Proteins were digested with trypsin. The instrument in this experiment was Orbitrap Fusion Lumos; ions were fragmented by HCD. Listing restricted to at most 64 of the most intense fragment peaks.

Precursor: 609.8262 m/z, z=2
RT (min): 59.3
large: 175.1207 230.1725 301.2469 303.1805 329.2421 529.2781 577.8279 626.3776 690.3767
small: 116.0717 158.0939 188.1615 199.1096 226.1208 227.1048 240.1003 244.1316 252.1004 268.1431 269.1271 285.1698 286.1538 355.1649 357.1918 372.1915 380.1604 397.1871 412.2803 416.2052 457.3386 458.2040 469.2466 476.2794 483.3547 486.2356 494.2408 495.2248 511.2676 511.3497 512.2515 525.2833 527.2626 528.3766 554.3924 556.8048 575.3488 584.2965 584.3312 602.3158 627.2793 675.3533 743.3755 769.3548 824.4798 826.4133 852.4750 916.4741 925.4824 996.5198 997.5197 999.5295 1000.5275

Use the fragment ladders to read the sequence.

The precursor is at m/z 609.8262, its charge is 2+, and its neutral mass is 1217.638 Da.

y series from the C-terminal end, starting value H2O + H+ (19.018):
y1 175.1207: +156.1029 = R
y2 303.1805: +128.0598 = Q
y4 529.2781: +226.0976 = maybe E + P; order not shown
y6 743.3755: +214.0974 = maybe D + V; order not shown
Step from the last y ion to MH+: 475.27 = maybe M(+15.99) + V, after taking off the terminal +229.16; order not shown

The b ladder begins at 1.007 (a proton) and is read from the N-terminus:
b1 329.2421: +328.2348 = V with the terminal +229.16
b2 476.2794: +147.0373 = M(+15.99)
b3 575.3488: +99.0694 = V
b4 690.3767: +115.0279 = D
b6 916.4741: +226.0974 = maybe E + P; order not shown
Gap between the last b ion and the whole peptide (MH+, less water): 284.16 = maybe Q + R; order not shown

Putting the steps together: [+229.1629]-VM[+15.9949]VD(226.0974 Da)QR. This is not a full sequence.

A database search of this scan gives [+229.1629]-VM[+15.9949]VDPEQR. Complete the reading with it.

Gap 226.0974 -> PE (226.095)
Total: 1217.628 Da calculated, 1217.638 Da from the precursor.

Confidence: near certain
Fragment ions: y1-NH3 158.0939, y1 175.1207, internal PE-CO 199.1096, internal PE 227.1048, whole tag 230.1725, y2-H2O 285.1698, y2-NH3 286.1538, a1 301.2469, y2 303.1805, b1 329.2421, internal PEQ 355.1649, y6++ 372.1915, b2-CH4SO 412.2803, b2 476.2794, y4-H2O 511.2676, b3-CH4SO 511.3497, y4-NH3 512.2515, y4 529.2781, b3 575.3488, p-CH4SO++ 577.8279, b4-CH4SO 626.3776, y5-NH3 627.2793, b4 690.3767, y6 743.3755, y7-CH4SO 826.4133, b6-CH4SO 852.4750, b6 916.4741